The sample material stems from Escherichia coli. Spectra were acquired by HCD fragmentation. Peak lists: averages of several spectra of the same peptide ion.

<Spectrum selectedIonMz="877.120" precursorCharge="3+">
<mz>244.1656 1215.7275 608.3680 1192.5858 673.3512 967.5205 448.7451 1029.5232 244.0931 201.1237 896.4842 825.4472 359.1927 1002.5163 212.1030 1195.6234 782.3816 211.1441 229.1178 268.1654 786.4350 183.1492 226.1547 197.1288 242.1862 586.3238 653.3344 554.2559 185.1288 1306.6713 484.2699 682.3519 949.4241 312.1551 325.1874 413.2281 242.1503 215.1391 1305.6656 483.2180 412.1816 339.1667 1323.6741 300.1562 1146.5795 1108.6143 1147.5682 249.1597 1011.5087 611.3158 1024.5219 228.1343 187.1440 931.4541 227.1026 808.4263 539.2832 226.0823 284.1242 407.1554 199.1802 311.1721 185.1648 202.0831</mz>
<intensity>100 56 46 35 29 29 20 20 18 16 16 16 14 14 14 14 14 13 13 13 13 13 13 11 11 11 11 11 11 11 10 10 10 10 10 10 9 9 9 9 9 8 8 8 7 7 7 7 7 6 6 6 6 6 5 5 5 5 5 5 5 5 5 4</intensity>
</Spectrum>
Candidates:
#1 ATLKPEGQAALDQLY[Nitrosyl]SQLSNLDPK (fairly high)
Explained intensity: 41%; Bond coverage: 10 of 23; Order taken from the database: A1-Q8, L11-D12, L14-Q17, N20-L21, P23-K24
Ion assignments: 226.1547 (y2-H2O) | 244.1656 (y2) | 268.1654 (b3-H2O) | 284.1242 (internal-PEG) | 300.1562 (internal-ALD) | 359.1927 (y3) | 412.1816 (internal-PEGQ) | 413.2281 (b8++) | 448.7451 (b9++) | 483.2180 (internal-PEGQA) | 554.2559 (internal-PEGQAA) | 586.3238 (y5) | 673.3512 (y6) | 786.4350 (y7) | 808.4263 (b8-NH3) | 825.4472 (b8) | 896.4842 (b9) | 967.5205 (b10) | 1195.6234 (b12) | 1306.6713 (y11)